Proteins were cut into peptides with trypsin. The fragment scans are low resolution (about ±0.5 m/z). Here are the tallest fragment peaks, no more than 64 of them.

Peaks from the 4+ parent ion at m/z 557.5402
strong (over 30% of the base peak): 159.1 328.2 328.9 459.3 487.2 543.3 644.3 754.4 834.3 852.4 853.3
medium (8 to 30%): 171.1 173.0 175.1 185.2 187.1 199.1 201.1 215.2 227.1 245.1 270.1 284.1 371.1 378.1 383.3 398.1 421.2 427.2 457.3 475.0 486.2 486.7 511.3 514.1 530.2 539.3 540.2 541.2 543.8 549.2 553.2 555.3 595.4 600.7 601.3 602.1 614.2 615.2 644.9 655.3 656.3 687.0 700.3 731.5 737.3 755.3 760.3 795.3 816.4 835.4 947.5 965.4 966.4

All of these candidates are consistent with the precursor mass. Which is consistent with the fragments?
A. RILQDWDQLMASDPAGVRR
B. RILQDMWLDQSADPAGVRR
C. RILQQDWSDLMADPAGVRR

C, sequence RILQQDWSDLMADPAGVRR.

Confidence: 0.99
Ion assignments: 328.2: y6 2+; 644.3: y12 2+; 159.1: imm W; 754.4: b6; 543.3: y10 2+; 487.2: y4; 511.3: b4; 601.3: y11 2+; 383.3: b3; 755.3: b6 iso1; 655.3: y6; 421.2: y8 2+; 737.3: y13 2+ or b6-NH3; 175.1: y1; 486.7: y9 2+; 553.2: precursor-H2O 4+; 270.1: b2